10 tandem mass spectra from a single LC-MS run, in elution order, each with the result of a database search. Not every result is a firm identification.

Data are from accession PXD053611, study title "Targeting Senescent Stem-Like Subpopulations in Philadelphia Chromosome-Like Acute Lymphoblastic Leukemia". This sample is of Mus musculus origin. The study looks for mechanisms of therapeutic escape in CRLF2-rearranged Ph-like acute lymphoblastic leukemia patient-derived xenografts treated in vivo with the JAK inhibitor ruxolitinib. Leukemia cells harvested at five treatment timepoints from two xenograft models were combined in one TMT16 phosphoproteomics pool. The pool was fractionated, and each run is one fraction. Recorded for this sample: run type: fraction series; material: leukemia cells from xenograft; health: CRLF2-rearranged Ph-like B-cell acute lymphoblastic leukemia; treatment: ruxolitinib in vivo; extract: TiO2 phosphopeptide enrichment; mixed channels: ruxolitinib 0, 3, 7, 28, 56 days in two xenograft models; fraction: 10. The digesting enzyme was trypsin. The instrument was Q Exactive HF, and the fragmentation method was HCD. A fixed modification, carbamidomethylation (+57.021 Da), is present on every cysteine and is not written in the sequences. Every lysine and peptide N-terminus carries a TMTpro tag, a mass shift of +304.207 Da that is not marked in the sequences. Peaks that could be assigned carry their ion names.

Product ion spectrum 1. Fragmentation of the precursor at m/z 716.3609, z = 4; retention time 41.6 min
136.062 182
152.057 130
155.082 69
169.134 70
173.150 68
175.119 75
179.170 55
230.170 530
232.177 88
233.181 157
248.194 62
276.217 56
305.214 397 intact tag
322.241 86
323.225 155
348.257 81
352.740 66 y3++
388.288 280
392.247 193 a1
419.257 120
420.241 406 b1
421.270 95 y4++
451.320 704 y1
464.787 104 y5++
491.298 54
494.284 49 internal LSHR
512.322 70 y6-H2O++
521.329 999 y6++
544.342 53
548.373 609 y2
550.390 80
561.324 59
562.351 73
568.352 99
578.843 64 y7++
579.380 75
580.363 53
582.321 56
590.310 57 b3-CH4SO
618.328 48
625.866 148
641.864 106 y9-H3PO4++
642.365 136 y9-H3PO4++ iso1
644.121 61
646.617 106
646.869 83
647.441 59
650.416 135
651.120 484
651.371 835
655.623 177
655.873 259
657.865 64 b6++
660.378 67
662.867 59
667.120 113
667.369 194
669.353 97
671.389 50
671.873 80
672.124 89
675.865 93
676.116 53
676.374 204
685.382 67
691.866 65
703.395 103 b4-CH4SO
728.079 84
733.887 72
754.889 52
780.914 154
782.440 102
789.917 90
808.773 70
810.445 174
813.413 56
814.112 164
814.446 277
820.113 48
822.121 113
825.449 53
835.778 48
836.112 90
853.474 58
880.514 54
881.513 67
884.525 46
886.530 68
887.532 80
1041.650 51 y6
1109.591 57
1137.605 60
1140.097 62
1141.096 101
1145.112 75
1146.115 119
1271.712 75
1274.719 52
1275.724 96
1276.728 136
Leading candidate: DM[Oxidation]SLKDS[Phospho]GS[Phospho]DLSHRPK as its M+1 isotope
Reliability: uncertain
Also possible: DM[Oxidation]S[Phospho]LKDSGS[Phospho]DLSHRPK as its M+1 isotope - outside chance; DM[Oxidation]S[Phospho]LKDS[Phospho]GSDLSHRPK as its M+1 isotope - outside chance
Too few site-determining ions to place the modification firmly.

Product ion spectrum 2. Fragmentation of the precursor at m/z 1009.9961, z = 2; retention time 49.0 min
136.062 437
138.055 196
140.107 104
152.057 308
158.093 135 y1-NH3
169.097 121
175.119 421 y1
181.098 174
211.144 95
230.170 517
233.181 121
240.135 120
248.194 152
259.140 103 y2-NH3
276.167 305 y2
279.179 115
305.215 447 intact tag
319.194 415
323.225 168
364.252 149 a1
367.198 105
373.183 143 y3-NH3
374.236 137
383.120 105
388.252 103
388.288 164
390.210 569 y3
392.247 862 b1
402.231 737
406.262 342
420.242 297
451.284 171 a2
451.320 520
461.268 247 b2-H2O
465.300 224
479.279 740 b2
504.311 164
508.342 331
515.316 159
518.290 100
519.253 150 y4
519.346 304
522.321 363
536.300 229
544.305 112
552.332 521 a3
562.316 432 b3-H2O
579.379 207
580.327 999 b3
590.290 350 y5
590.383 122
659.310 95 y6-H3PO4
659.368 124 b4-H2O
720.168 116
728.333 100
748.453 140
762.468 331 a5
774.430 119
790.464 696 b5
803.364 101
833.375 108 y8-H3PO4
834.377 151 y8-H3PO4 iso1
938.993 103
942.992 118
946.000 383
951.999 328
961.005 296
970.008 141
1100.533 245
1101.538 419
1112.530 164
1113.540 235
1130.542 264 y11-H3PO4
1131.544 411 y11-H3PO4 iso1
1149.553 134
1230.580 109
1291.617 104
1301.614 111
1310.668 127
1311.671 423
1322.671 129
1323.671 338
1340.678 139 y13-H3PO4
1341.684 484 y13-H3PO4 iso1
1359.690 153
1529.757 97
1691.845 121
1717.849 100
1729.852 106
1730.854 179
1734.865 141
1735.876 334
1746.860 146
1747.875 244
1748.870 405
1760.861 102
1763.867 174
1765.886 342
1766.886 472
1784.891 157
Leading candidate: SSTPLPTVSSS[Phospho]AENTR as its M+1 isotope
Reliability: favoured
Also possible: SSTPLPTVS[Phospho]SSAENTR as its M+1 isotope - outside chance; SSTPLPTVSS[Phospho]SAENTR as its M+1 isotope - outside chance
Too few site-determining ions to place the modification firmly.

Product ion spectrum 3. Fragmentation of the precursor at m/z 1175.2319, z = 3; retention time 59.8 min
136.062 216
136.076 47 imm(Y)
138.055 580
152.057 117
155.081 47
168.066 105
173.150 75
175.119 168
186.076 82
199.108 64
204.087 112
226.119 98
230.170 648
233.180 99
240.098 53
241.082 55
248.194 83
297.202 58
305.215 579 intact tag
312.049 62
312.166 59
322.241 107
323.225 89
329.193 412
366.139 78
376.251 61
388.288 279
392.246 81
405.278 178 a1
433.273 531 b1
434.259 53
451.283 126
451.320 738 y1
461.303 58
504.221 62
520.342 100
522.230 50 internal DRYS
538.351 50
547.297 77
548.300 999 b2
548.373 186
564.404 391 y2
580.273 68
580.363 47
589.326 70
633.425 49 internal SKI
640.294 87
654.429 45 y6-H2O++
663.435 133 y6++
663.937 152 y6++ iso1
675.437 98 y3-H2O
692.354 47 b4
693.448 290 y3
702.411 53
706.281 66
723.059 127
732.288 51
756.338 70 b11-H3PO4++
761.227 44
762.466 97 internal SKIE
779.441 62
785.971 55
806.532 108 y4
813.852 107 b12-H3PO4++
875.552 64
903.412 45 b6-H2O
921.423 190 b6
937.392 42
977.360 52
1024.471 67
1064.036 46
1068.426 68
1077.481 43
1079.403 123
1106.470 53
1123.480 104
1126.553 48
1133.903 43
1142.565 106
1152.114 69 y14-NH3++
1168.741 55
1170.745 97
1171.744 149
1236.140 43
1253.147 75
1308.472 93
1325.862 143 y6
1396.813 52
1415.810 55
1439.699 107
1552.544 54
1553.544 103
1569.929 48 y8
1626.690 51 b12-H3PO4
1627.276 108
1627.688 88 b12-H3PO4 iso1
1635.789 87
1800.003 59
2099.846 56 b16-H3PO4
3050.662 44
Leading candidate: QN[Deamidated]GSNDS[Phospho]DRYSDNDEDSKIELK as its M+1 isotope
Reliability: probable
Matched intensity: 42%

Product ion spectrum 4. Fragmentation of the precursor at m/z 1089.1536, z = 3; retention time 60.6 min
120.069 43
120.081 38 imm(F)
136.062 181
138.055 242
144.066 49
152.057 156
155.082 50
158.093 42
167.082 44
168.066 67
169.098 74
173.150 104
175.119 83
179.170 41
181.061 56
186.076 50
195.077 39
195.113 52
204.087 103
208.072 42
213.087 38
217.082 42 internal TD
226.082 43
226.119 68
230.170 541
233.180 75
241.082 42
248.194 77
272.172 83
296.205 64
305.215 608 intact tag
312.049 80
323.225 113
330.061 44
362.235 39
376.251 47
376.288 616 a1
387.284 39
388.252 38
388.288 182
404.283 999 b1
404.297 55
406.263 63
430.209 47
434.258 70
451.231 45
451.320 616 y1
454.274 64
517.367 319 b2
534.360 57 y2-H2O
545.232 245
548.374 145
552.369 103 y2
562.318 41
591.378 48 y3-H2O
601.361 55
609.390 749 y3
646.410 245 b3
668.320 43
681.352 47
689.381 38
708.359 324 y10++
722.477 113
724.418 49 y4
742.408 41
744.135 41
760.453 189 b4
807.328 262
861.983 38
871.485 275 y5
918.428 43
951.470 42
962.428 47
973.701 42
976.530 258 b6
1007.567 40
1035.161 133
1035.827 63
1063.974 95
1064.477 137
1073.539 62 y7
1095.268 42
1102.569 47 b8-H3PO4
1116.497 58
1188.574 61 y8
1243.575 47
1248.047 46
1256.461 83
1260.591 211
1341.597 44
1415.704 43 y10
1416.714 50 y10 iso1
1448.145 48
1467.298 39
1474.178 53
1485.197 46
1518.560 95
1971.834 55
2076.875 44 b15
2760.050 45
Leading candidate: VIENTDGS[Phospho]EEEM[Oxidation]DARDSDFN[Deamidated]GTK as its M+1 isotope
Reliability: probable
Matched intensity: 49%

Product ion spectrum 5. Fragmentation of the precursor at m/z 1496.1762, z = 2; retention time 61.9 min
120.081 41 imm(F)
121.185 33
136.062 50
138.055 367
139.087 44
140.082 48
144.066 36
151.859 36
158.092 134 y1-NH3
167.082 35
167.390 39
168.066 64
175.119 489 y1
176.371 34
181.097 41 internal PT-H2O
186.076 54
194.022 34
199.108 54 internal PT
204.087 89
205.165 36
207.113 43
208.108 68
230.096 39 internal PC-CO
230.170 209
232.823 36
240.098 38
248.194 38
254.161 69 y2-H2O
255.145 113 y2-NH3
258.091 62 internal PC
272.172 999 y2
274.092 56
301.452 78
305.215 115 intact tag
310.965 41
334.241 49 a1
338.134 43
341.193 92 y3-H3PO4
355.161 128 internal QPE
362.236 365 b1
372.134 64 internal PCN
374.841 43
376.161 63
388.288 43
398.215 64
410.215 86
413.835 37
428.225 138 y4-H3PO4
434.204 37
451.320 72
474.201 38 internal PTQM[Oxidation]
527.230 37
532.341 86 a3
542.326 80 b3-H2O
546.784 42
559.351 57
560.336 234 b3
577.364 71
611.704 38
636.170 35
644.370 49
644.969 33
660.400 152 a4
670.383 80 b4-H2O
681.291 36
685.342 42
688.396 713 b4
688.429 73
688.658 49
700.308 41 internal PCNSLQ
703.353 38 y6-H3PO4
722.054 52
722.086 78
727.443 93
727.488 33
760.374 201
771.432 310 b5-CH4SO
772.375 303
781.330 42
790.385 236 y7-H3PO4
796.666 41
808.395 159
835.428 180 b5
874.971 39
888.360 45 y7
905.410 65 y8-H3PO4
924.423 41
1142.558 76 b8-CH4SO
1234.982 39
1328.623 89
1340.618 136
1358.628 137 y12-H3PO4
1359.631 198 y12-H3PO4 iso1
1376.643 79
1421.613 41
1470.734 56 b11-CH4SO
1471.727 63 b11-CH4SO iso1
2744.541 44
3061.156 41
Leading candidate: GPTQM[Oxidation]PCNSLQPEQVDSFQSS[Phospho]PR as its M+1 isotope
Reliability: probable
Matched intensity: 58%

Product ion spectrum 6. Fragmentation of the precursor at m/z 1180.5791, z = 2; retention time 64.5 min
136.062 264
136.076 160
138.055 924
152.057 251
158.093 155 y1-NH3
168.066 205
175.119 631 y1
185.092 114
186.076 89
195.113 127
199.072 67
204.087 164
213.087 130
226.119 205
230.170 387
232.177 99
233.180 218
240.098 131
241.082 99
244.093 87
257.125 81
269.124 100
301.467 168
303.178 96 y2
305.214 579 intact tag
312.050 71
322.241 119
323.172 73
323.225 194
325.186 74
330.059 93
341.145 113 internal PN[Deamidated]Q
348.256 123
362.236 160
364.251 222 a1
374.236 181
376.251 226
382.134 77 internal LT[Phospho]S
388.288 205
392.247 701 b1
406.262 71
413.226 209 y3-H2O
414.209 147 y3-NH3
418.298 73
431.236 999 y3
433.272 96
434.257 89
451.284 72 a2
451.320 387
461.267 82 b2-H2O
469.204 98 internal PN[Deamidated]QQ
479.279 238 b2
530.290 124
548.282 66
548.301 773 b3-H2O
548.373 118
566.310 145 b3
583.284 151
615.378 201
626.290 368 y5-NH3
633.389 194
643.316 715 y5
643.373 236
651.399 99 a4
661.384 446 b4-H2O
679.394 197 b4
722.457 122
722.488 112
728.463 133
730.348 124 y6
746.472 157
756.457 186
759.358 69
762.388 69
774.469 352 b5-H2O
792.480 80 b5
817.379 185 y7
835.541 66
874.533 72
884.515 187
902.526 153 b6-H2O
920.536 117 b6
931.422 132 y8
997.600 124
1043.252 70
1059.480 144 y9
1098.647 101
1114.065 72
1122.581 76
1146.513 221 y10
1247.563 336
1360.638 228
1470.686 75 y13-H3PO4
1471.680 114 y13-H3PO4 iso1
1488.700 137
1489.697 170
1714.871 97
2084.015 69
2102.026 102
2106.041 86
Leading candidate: SSSLIQLT[Phospho]SQNSSPN[Deamidated]QQR
Reliability: probable
Matched intensity: 46%

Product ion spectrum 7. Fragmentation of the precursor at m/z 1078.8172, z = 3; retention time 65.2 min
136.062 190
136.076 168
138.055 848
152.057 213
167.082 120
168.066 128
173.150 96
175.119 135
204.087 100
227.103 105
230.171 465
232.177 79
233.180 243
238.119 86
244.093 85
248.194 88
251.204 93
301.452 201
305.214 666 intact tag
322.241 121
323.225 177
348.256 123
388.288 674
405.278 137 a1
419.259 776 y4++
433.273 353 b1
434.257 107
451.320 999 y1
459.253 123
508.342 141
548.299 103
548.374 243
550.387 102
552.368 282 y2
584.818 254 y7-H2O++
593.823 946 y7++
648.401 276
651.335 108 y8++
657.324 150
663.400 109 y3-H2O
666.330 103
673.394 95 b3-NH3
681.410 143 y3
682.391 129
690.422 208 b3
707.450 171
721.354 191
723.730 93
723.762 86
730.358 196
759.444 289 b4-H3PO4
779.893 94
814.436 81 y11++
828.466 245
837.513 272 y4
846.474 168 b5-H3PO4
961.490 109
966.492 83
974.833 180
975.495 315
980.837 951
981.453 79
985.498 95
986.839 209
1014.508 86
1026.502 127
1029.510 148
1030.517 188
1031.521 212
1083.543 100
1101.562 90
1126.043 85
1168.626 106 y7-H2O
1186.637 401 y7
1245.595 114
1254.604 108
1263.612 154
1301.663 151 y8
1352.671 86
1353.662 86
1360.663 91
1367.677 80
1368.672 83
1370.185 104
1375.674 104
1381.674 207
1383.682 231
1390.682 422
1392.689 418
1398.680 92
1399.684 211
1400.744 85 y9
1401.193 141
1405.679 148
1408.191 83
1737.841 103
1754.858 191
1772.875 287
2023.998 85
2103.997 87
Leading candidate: QTRS[Phospho]SGS[Phospho]ET[Phospho]EQVVDFSDRETK
Reliability: uncertain
Also possible: QTRSS[Phospho]GS[Phospho]ET[Phospho]EQVVDFSDRETK - outside chance; QTRS[Phospho]S[Phospho]GS[Phospho]ETEQVVDFSDRETK - outside chance; QTRS[Phospho]S[Phospho]GSET[Phospho]EQVVDFSDRETK - outside chance
Too few site-determining ions to place the modification firmly.

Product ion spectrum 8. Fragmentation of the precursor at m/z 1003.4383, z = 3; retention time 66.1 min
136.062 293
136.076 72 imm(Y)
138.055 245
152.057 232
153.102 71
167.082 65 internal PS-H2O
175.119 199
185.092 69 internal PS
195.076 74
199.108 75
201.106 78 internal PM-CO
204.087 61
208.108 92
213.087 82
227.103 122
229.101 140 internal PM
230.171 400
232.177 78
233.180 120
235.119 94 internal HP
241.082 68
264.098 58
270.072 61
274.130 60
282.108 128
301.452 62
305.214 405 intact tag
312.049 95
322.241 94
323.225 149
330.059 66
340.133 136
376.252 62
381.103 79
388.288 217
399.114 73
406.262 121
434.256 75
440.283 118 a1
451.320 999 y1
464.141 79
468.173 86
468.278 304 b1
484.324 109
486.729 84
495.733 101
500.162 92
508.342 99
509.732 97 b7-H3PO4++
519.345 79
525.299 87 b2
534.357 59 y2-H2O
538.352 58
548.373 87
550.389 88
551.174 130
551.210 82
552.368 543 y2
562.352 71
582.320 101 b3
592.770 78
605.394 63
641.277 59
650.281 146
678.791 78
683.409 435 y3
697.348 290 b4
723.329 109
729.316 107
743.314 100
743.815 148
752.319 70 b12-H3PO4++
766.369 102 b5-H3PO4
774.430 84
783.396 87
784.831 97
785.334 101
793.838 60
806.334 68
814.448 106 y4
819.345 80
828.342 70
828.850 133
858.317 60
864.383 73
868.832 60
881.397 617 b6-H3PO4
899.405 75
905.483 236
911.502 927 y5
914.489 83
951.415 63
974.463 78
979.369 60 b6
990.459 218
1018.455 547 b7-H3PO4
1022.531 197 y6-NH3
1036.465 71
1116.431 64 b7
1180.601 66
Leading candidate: YGGDS[Phospho]DHPSDGETS[Phospho]VQPMMTK as its M+1 isotope
Reliability: uncertain
Also possible: YGGDS[Phospho]DHPSDGET[Phospho]SVQPMMTK as its M+1 isotope - outside chance; YGGDS[Phospho]DHPS[Phospho]DGETSVQPMMTK as its M+1 isotope - outside chance
Too few site-determining ions to place the modification firmly.

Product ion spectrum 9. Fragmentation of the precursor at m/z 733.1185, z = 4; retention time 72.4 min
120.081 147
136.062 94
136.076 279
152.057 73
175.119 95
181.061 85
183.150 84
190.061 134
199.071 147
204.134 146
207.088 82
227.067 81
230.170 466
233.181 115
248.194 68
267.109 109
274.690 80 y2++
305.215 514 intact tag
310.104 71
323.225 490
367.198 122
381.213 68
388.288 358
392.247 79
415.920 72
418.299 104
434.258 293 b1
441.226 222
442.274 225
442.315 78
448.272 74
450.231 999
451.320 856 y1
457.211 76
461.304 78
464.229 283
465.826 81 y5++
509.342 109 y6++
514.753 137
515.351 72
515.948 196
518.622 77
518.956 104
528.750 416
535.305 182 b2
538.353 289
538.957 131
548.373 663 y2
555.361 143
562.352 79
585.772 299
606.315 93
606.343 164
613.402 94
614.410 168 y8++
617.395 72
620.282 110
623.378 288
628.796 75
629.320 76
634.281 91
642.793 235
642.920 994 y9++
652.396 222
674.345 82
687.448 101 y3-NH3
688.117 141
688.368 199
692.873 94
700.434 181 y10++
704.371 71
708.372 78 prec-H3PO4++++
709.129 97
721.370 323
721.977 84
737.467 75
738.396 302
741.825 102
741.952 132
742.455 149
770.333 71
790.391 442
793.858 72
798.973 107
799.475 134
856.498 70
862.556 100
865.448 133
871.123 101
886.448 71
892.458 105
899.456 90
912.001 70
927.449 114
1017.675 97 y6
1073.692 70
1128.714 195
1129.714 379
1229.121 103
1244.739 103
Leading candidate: ETS[Phospho]DSHENNMDGPISLIRPK as its M+1 isotope
Reliability: uncertain
Also possible: ETSDS[Phospho]HENNMDGPISLIRPK as its M+1 isotope - uncertain
Too few site-determining ions to place the modification firmly.

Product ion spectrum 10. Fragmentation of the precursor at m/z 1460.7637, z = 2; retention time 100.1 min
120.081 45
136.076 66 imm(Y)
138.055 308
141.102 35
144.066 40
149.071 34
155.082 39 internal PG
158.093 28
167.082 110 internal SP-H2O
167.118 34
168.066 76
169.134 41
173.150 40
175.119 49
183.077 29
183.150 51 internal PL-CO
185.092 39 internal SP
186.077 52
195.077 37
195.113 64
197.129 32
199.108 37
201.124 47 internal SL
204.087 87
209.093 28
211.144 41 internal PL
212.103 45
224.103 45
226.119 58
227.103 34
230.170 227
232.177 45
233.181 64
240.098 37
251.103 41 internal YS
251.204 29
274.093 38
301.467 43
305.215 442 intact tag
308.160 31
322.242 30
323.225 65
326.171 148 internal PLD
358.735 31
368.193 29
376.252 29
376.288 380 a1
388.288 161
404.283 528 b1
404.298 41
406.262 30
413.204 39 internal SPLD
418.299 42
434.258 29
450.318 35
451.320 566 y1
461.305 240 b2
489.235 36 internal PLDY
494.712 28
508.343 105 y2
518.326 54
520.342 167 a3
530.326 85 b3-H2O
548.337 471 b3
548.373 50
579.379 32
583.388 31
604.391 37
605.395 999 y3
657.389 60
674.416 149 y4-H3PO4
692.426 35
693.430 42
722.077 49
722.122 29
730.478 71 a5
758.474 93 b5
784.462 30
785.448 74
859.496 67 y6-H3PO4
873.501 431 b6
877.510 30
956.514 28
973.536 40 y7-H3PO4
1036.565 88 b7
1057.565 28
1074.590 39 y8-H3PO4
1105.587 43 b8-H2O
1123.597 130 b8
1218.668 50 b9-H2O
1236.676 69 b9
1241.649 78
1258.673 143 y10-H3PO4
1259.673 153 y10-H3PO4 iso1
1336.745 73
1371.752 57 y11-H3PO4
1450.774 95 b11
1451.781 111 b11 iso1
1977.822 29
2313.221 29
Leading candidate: VGSPLDYSLVDLPSTNGQS[Phospho]PGK as its M+1 isotope
Reliability: probable
Also possible: VGSPLDYSLVDLPST[Phospho]NGQSPGK as its M+1 isotope - outside chance
Too few site-determining ions to place the modification firmly.
Matched intensity: 67%